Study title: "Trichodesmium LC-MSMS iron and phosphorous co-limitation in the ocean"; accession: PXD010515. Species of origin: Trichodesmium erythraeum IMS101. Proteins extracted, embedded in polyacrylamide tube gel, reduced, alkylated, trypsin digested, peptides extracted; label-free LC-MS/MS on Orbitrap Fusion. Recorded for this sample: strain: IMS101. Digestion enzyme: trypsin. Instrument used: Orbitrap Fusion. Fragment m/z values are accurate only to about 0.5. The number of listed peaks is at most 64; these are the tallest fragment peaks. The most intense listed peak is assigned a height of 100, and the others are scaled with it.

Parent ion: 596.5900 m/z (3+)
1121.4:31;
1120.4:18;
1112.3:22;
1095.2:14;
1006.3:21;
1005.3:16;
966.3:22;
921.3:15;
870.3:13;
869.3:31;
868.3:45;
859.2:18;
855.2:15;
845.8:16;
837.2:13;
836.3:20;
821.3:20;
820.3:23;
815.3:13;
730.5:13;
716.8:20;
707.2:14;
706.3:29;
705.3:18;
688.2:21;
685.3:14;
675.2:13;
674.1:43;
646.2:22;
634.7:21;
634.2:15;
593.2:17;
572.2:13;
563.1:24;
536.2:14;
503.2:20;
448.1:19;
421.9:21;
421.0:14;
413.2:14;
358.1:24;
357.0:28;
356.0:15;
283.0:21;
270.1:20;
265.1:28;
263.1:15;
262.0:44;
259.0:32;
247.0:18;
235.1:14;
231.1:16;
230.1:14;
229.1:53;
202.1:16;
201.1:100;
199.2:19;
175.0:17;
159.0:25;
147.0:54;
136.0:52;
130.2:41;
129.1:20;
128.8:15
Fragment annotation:
- 147.0: y1 +K
- 262.0: y2 +D
- 448.1: y3 +W
- 705.3: y5 +QE
- 868.3: y6 +Y
- 1005.3: y7 +H
- 1120.4: y8 +D
- 634.7: y9^2+ +F
- 229.1: b2 +VE
- 688.2: y5-NH3
- 201.1: a2
- 503.2: y7^2+ or b4-H2O
- 136.0: imm(Y)
- 159.0: imm(W)
- 869.3: y6 isotope
Best match: VEEYFDHYQEWDK
Assignment confidence: 99%
Mods: none; Chemical formula: C83H106N18O27; Calculated mass: 1786.7475 Da; Mass error: +0.4 ppm; Backbone bonds with an ion: 9 of 12; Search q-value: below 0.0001; From protein: Alpha-glucosidase (Tery_4624, Q10VX8); Location: 17-29; Taxon: Trichodesmium erythraeum; Precursor neutral mass: 1786.748 Da; Order taken from the database: V1-E2, E3-Y4, Q9-E10